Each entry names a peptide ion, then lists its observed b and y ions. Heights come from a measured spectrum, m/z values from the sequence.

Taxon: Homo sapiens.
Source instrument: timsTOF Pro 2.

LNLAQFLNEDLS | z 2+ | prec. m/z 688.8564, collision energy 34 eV
219.134; 21 "y2"
228.134; 25 "b2"
341.218; 32 "b3"
412.255; 39 "b4"
463.203; 69 "y4"
540.314; 100 "b5"
577.246; 15 "y5"
687.382; 35 "b6"
690.330; 17 "y6"
800.466; 15 "b7"
837.399; 16 "y7"
914.509; 37 "b8"
965.457; 14 "y8"
1043.552; 15 "b9"
1158.579; 46 "b10"
1271.663; 13 "b11"

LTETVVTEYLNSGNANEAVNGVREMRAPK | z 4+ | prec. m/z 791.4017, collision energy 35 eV
445.229; 52 "b4"
728.888; 12 "y13++"
785.910; 36 "y14++"
821.428; 95 "y15++"
873.456; 60 "b8"
878.450; 60 "y16++"
906.960; 59 "y17++"
950.476; 19 "y18++"
1007.498; 100 "y19++"
1036.520; 64 "b9"
1064.040; 66 "y20++"
1145.572; 58 "y21++"

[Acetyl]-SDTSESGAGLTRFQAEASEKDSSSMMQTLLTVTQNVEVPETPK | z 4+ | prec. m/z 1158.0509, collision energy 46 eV
345.213; 76 "y3"
474.256; 56 "y4"
562.199; 35 "b5"
571.309; 43 "y5"
670.377; 64 "y6"
777.290; 75 "b8"
799.420; 32 "y7"
1012.531; 30 "y9"
1048.443; 100 "b11"
1140.589; 43 "y10"
1149.012; 83 "b22++"
1204.544; 27 "b12"
1241.637; 84 "y11"
1340.706; 66 "y12"
1367.084; 46 "b26++"
1441.753; 44 "y13"
1481.637; 83 "b28++"

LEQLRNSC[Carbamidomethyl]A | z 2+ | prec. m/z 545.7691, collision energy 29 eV
371.193; 30 "b3"
607.262; 100 "y5"
720.346; 60 "y6"
754.421; 42 "b6"
841.453; 35 "b7"
848.404; 76 "y7"
977.447; 29 "y8"
1001.483; 61 "b8"

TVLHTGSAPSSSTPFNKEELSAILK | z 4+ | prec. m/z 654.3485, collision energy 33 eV
444.318; 42 "y4"
451.266; 81 "b4"
531.350; 46 "y5"
552.314; 77 "b5"
609.336; 59 "b6"
644.434; 57 "y6"
694.893; 100 "y12++"
696.367; 49 "b7"
745.417; 55 "y13++"
767.405; 59 "b8"
773.477; 12 "y7"
832.449; 54 "y15++"
875.965; 47 "y16++"
902.519; 51 "y8"
924.491; 36 "y17++"
1038.521; 35 "b11"
1125.553; 45 "b12"
1388.778; 34 "y12"

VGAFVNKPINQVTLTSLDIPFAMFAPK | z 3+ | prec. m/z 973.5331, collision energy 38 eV
244.166; 55 "y2"
315.203; 13 "y3"
375.203; 54 "b4"
454.739; 100 "y8++"
462.271; 38 "y4"
474.271; 40 "b5"
511.281; 68 "y9++"
584.827; 69 "b11++"
593.312; 32 "y5"
634.362; 66 "b12++"
664.349; 60 "y6"
684.885; 52 "b13++"
716.409; 13 "b7"
741.427; 71 "b14++"
791.951; 65 "b15++"
826.442; 39 "y15++"
835.467; 28 "b16++"
892.009; 70 "b17++"
908.470; 51 "y8"
926.546; 46 "b9"
949.523; 55 "b18++"
1006.065; 60 "b19++"
1021.554; 47 "y9"
1040.589; 49 "b10"
1136.581; 31 "y10"
1163.644; 63 "b22++"
1249.665; 18 "y11"
1336.697; 46 "y12"
1437.745; 24 "y13"
1481.848; 30 "b14"

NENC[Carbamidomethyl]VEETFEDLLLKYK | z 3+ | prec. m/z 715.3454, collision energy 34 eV
438.271; 83 "y3"
518.166; 100 "b4"
584.834; 80 "y9++"
664.439; 63 "y5"
699.879; 92 "y11++"
746.277; 60 "b6"
764.401; 84 "y12++"
777.523; 23 "y6"
892.550; 61 "y7"
893.950; 70 "y14++"
950.972; 77 "y15++"
976.368; 35 "b8"
1021.593; 19 "y8"
1168.661; 27 "y9"
1269.709; 20 "y10"
1626.863; 37 "y13"

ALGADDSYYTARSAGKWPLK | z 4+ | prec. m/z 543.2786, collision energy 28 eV
357.250; 44 "y3"
428.214; 23 "b5"
543.329; 30 "y4"
557.330; 10 "y10++"
607.854; 38 "y11++"
630.273; 19 "b7"
689.385; 100 "y12++"
728.445; 6 "y6"
770.917; 24 "y13++"
814.389; 21 "b16++"
814.433; 31 "y14++"
871.947; 16 "y15++"
886.515; 10 "y8"
929.460; 25 "y16++"
993.489; 16 "y18++"

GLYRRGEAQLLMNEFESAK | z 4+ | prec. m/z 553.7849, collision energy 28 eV
305.182; 28 "y3"
434.225; 29 "y4"
452.243; 66 "b8++"
516.273; 35 "b9++"
572.815; 43 "b10++"
581.293; 26 "y5"
629.357; 100 "b11++"
694.877; 44 "b12++"
710.336; 8 "y6"
751.898; 5 "b13++"
816.420; 36 "b14++"
824.378; 53 "y7"
955.419; 29 "y8"

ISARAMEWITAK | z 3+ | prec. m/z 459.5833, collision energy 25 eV
250.153; 11 "b5++"
319.198; 35 "y3"
432.282; 26 "y4"
473.234; 39 "b8++"
499.299; 28 "b5"
553.295; 36 "y9++"
588.813; 43 "y10++"
618.361; 15 "y5"
630.339; 14 "b6"
632.329; 100 "y11++"
747.404; 13 "y6"
759.382; 45 "b7"
945.461; 26 "b8"
949.481; 16 "y8"

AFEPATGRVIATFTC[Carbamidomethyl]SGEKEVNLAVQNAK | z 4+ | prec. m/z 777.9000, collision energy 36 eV
219.113; 38 "b2"
332.193; 12 "y3"
348.155; 66 "b3"
460.251; 42 "y4"
516.245; 22 "b5"
543.301; 68 "y10++"
557.306; 56 "b11++"
559.320; 72 "y5"
607.349; 31 "y11++"
607.830; 31 "b12++"
630.357; 26 "y6"
681.364; 51 "b13++"
731.888; 59 "b14++"
743.441; 29 "y7"
743.897; 26 "y14++"
823.912; 44 "y15++"
857.484; 35 "y8"
874.436; 100 "y16++"
929.484; 33 "b9"
947.970; 43 "y17++"
956.552; 43 "y9"
998.494; 28 "y18++"
1034.012; 35 "y19++"
1077.020; 54 "b20++"
1183.576; 30 "b22++"
1213.690; 20 "y11"
1214.653; 23 "b12"
1399.754; 28 "y13"
1462.769; 5 "b14"

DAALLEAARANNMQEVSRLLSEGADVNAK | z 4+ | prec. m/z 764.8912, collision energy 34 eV
258.108; 58 "b3"
332.193; 39 "y3"
371.193; 45 "b4"
431.261; 26 "y4"
484.277; 28 "b5"
546.288; 25 "y5"
548.791; 39 "b11++"
605.812; 100 "b12++"
613.319; 23 "b6"
617.325; 54 "y6"
671.333; 29 "b13++"
674.347; 74 "y7"
680.365; 46 "y13++"
729.899; 39 "y14++"
735.362; 55 "b14++"
755.393; 53 "b8"
794.420; 35 "y15++"
803.389; 28 "y8"
858.450; 42 "y16++"
890.421; 61 "y9"
980.991; 53 "y18++"
982.532; 20 "b10"
1003.505; 27 "y10"
1027.526; 21 "b19++"
1038.013; 32 "y19++"
1073.531; 41 "y20++"
1210.617; 20 "b12"
1220.616; 42 "b23++"